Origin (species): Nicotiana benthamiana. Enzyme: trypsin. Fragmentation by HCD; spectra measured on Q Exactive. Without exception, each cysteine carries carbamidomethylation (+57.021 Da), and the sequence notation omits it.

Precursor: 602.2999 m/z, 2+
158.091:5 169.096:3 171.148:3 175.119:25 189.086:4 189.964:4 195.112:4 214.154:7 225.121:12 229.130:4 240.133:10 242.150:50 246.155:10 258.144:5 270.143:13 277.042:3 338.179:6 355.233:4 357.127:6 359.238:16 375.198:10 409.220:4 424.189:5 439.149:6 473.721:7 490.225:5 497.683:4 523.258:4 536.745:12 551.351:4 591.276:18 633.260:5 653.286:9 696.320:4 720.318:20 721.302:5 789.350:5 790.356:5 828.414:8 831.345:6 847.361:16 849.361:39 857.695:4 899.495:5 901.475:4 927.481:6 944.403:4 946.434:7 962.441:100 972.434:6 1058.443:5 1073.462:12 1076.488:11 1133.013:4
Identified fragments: 175.12 [y(1)], 246.16 [y(2)], 375.20 [y(3)], 490.23 [y(4)], 591.28 [y(5)], 720.32 [y(6)], 849.36 [y(7)], 962.44 [y(8)], 242.15 [b(2)], 355.23 [b(3)], 158.09 [y(1)-17], 229.13 [y(2)-17], 831.35 [y(7)-18], 1073.46 [y(9)-17], 536.75 [y(9)-18^2], 225.12 [b(2)-17], 214.15 [a(2)]
Peptide call: IQIEETDEAR
Confidence: 0.90
Precursor error: +6.1 ppm | Bond coverage: 8 of 9